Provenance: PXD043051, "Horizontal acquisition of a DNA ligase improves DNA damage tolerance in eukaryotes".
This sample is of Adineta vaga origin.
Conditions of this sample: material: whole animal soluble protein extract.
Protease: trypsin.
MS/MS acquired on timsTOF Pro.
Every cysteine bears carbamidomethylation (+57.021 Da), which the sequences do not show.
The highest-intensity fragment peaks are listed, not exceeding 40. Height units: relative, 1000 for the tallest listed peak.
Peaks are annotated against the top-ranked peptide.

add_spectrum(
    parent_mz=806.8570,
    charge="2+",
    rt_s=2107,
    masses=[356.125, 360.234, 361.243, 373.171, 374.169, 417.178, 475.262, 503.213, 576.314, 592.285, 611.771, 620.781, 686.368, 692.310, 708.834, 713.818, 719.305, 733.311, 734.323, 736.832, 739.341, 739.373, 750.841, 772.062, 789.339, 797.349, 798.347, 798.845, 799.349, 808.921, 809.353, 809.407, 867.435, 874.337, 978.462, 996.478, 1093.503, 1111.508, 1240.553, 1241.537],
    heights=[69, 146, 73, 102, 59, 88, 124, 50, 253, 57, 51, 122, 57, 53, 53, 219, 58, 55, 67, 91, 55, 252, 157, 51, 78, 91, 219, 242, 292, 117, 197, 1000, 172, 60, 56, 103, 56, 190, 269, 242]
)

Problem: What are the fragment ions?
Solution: {"y3 +GRK": 360.234, "y4 +D": 475.262, "y5 +T": 576.314, "y6 +Y": 739.373, "y7 +Q": 867.435, "y8 +E": 996.478, "y9 +D": 1111.508, "y10 +E": 1240.553, "y10^2": 620.781, "y11^2 +W": 713.818, "b2 +WW": 373.171, "b6": 874.337, "y8-H2O": 978.462, "y9-H2O": 1093.503, "y10-H2O^2": 611.771, "prec-NH3^2": 798.347, "prec-NH3^2+i": 798.845, "prec-NH3^2+2i": 799.349}

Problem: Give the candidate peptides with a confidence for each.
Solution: WWEDEQYTDGRK
Confidence: 0.99

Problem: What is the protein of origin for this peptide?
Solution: DNA topoisomerase I (EDS130_LOCUS2119, A0A813PXP5, Adineta ricciae), residues 275 to 286 (other genes whose proteins hold it: 1).